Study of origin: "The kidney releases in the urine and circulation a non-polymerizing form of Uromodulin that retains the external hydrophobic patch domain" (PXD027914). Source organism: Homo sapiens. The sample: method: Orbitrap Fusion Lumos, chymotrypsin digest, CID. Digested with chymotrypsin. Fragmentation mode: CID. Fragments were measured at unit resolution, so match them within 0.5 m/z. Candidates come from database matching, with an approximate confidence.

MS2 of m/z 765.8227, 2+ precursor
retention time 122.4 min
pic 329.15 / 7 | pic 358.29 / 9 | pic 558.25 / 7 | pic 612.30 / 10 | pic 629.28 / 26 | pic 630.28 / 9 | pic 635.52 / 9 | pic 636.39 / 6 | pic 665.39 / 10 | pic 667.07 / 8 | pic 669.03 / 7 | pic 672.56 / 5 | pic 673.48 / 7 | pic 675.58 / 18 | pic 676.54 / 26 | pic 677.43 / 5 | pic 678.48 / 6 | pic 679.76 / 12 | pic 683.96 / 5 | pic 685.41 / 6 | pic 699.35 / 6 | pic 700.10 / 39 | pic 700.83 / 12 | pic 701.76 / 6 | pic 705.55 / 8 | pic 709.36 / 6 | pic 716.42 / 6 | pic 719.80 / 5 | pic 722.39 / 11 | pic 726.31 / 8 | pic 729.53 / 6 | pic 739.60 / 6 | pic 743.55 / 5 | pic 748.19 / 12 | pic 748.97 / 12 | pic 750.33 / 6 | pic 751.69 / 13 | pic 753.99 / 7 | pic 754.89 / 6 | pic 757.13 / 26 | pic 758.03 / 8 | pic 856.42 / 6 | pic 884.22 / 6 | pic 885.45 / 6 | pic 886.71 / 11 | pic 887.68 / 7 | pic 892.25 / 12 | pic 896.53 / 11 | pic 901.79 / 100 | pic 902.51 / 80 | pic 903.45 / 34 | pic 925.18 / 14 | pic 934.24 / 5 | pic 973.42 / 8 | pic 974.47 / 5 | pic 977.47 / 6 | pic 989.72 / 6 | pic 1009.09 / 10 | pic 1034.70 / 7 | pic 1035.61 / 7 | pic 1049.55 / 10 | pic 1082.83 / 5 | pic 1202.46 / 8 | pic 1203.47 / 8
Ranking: {"DVNDNAPEFAEFY": "99%"}
Modified residues: none
Molecular formula: C69H91N15O25
Error: -0.1 ppm
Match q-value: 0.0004
Protein's organism: Homo sapiens
Precursor neutral mass: 1529.631 Da
Peak assignments: 558.25 (b5), 612.30 (b6-NH3), 629.28 (b6), 630.28 (b6 13C), 676.54 (y5), 677.43 (y5 13C), 709.36 (b7-NH3), 726.31 (b7), 757.13 (precursor-H2O++), 902.51 (y7), 903.45 (y7 13C), 973.42 (y8)